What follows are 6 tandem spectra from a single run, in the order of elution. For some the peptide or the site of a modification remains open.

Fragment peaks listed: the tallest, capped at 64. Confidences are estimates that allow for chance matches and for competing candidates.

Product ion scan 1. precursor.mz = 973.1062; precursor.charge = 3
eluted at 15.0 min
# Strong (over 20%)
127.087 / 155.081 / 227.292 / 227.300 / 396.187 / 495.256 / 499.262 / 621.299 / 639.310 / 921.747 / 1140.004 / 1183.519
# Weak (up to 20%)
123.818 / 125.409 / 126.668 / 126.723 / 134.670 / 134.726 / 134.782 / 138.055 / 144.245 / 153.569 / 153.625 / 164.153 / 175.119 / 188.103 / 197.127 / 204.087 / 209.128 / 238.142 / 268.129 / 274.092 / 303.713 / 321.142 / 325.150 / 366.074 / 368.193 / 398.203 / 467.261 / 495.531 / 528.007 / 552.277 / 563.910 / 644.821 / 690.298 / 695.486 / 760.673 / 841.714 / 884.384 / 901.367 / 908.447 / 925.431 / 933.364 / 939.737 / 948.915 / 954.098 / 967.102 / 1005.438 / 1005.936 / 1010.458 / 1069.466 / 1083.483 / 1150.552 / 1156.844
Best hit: GPP[+15.9949]GAVGSP[+15.9949]GVNGAP[+15.9949]GEAGRDGNP[+15.9949]GNDGPP[+15.9949]GR
Assignment confidence: 0.35
Precursor neutral mass: 2916.297 Da
Peak identities: 1140.004 is y24++ | 127.087 is a2 | 499.262 is y5 | 495.256 is b6 | 155.081 is b2 | 396.187 is b5 | 1183.519 is y25++ | 639.310 is b8 | 921.747 is y30+++ | 621.299 is b8-H2O | 884.384 is y18++ | 954.098 is y31+++ | 552.277 is b7 | 467.261 is a6 | 1069.466 is y11 | 967.102 is precursor-H2O+++ | 1083.483 is y23++ | 1150.552 is b14 | 908.447 is b11 | 268.129 is b3 | 325.150 is b4 | 1010.458 is b23++ | 398.203 is int P[+15.9949]GAVG | 1005.438 is y21++ | 368.193 is a5 | 175.119 is y1

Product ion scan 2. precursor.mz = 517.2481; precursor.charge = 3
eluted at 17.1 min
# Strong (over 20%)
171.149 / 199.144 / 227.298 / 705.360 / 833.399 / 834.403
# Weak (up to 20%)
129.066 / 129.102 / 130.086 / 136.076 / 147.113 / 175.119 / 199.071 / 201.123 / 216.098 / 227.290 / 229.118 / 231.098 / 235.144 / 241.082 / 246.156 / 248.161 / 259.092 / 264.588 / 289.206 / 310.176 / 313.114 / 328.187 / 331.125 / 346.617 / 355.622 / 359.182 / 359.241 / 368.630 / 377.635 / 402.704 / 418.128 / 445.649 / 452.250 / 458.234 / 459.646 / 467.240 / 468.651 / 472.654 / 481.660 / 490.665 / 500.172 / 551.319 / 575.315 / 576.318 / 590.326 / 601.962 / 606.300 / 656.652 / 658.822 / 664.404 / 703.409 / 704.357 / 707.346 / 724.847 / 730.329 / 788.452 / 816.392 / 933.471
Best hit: TNEQ[+0.9840]M[+15.9949]HQLVAAYK
Assignment confidence: 0.45
Could also be: TNEQM[+15.9949]HQ[+0.9840]LVAAYK (confidence 0.35); TN[+0.9840]EQM[+15.9949]HQLVAAYK (confidence 0.05)
The site of the modification is ambiguous.
Precursor neutral mass: 1548.722 Da
Peak identities (top candidate): 136.076 is immonium Y | 129.102 is y1-H2O | 147.113 is y1 | 310.176 is y2 | 452.250 is y4 | 724.847 is y12++ | 216.098 is b2 | 664.404 is y6 | 130.086 is y1-NH3 | 199.071 is b2-NH3 | 551.319 is y5 | 658.822 is y11-H2O++

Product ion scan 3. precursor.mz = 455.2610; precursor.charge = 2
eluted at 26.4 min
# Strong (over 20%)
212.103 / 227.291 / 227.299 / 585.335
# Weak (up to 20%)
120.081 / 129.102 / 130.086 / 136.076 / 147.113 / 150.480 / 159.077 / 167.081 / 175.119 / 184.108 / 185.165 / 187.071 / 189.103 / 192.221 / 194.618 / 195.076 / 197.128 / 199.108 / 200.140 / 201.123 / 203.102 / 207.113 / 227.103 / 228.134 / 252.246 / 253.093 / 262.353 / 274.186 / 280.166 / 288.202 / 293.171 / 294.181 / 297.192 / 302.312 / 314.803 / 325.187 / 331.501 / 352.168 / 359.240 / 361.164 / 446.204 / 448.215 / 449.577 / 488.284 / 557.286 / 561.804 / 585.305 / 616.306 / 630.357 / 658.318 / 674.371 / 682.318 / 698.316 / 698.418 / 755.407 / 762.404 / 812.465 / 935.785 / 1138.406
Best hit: PNIPEAIR
Assignment confidence: 0.99
Calculated mass: 908.5080 Da
Mass error: -0.6 ppm
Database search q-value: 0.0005
Precursor neutral mass: 908.507 Da
Peak identities: 585.335 is y5 | 212.103 is b2 | 812.465 is y7 | 698.418 is y6 | 325.187 is b3 | 175.119 is y1 | 184.108 is a2 | 359.240 is y3 | 488.284 is y4 | 293.171 is y5++ | 297.192 is a3 | 200.140 is int NI-CO | 288.202 is y2 | 227.103 is int PE | 195.076 is b2-NH3 | 199.108 is int PE-CO | 228.134 is int NI

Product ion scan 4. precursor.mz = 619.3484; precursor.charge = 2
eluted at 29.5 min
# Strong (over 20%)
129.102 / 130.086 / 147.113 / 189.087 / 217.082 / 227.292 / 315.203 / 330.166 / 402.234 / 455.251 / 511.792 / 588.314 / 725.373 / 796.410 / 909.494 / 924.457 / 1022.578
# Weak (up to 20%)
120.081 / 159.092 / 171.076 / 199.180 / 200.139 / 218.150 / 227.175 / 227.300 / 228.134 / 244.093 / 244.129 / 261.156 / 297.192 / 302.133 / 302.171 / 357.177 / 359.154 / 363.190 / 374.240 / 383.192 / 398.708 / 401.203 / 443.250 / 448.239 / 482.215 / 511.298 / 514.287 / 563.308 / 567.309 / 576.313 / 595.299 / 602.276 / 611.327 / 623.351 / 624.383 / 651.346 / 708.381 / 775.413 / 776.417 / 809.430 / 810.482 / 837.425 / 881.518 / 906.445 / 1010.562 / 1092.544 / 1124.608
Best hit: LNEASVLHNLK
Assignment confidence: 0.85
Calculated mass: 1236.6826 Da
Mass error: -0.3 ppm
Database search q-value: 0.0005
Precursor neutral mass: 1236.682 Da
Peak identities: 147.113 is y1 | 129.102 is y1-H2O | 130.086 is y1-NH3 | 810.482 is y7 | 228.134 is b2 | 1010.562 is y9 | 881.518 is y8 | 357.177 is b3 | 511.298 is y4 | 624.383 is y5 | 200.139 is a2 | 374.240 is y3 | 1124.608 is y10

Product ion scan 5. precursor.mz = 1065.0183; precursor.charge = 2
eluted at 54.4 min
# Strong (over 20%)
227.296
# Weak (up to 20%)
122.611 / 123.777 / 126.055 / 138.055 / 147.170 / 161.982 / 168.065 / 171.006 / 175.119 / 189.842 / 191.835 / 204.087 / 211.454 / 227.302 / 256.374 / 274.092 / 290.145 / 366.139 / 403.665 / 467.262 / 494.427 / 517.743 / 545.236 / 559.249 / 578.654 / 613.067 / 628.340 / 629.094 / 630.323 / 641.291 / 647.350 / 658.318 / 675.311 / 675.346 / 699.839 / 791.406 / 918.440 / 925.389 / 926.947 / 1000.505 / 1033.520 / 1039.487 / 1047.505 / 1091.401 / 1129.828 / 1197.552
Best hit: LYANNVLSGGTTM[+15.9949]YPGIADR
Assignment confidence: 0.90
Calculated mass: 2128.0259 Da
Mass error: -1.8 ppm
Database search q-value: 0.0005
Precursor neutral mass: 2128.022 Da
Peak identities: 628.340 is y6 | 1039.487 is y9 | 675.346 is b6 | 658.318 is b6-NH3 | 559.249 is b5-NH3 | 791.406 is y7 | 1197.552 is y11 | 290.145 is y2 | 918.440 is y18-NH3++ | 926.947 is y18++ | 647.350 is a6 | 175.119 is y1

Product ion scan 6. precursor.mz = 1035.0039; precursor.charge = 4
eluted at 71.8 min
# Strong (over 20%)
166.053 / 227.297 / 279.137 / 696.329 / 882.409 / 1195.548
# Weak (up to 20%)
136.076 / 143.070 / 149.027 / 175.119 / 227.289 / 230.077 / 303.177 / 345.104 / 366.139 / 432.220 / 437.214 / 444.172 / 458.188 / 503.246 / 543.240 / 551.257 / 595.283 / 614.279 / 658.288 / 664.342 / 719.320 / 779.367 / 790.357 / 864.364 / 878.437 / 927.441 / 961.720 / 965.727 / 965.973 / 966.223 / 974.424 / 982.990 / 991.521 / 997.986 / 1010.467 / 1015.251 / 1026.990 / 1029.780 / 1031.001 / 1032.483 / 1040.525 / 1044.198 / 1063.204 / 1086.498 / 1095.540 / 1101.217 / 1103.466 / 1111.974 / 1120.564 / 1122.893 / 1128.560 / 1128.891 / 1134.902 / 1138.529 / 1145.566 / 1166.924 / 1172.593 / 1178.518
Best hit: LGEHNIDVLEGNEQFINAAKIITHPNFNGNTLDNDIM[+15.9949]
Assignment confidence: 0.90
Calculated mass: 4135.9909 Da
Mass error: -1.1 ppm
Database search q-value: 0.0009
Precursor neutral mass: 4135.986 Da
Peak identities: 166.053 is y1 | 279.137 is y2 | 345.104 is int DND | 878.437 is b8 | 991.521 is b9 | 458.188 is int LDND | 664.342 is b6 | 1120.564 is b10 | 779.367 is b7 | 551.257 is b5 | 437.214 is b4

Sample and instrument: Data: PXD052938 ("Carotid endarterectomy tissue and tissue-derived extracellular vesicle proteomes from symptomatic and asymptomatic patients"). Species: Homo sapiens. Carotid endarterectomy specimens from symptomatic and asymptomatic patients were dissected into the maximally diseased plaque zone and adjacent marginal zones. Extracellular vesicles were isolated from each region and profiled by label-free proteomics alongside a subset of intact tissues. The aim is to see how the plaque vesicle proteome differs by symptom status and tissue region. Proteins were digested with trypsin. Acquisition: HCD on Orbitrap Exploris 480.